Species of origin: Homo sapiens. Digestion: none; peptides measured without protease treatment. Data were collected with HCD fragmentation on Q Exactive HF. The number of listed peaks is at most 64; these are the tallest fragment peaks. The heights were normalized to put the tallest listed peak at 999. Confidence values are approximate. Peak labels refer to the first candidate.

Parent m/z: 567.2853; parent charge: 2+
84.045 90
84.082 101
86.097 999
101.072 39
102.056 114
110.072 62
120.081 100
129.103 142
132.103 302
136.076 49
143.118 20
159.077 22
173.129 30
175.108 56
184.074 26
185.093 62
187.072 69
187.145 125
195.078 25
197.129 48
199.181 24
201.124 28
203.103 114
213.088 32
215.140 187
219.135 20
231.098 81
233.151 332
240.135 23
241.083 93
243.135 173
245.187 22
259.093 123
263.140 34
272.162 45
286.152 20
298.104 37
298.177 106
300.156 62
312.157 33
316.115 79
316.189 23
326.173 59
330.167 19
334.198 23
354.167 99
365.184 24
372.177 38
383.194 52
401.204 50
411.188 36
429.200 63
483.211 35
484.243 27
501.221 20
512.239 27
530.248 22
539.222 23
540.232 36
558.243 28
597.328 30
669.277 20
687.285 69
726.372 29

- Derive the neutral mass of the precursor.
  Taking the proton mass 1.00728 off the m/z and then multiplying by 2 gives 1132.556 Da.

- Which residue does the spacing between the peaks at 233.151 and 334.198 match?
  A difference of 101.047 is observed; it matches threonine (T), residue mass 101.048.

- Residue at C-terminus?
  L/I (leucine or isoleucine).

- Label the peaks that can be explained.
  y1 (132.103), y2 (233.151), y3 (334.198), b2 (259.093), b3 (372.177), b4 (501.221), b5 (558.243), b6 (687.285), y2-H2O (215.140), y3-H2O (316.189), b2-H2O (241.083), b3-H2O (354.167), b4-H2O (483.211), b5-H2O (540.232), b6-H2O (669.277), a1 (102.056), a2 (231.098), a5 (530.248), EG-CO internal (159.077), TT-CO internal (175.108), TT-H2O internal (185.093), EG internal (187.072), TT internal (203.103), EL internal (243.135), EGE-H2O internal (298.104), LEG internal (300.156), EGE internal (316.115), GEIT internal (401.204), ELEG internal (429.200), imm E-H2O (84.045), imm L/I (86.097)

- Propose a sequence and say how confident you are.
  EELEGEITTL (confidence 99%)

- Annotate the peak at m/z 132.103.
  m/z 132.103: y1, the last residue (L), charge 1+.

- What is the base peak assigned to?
  That peak, m/z 86.097, is imm L/I: the immonium ion of leucine or isoleucine.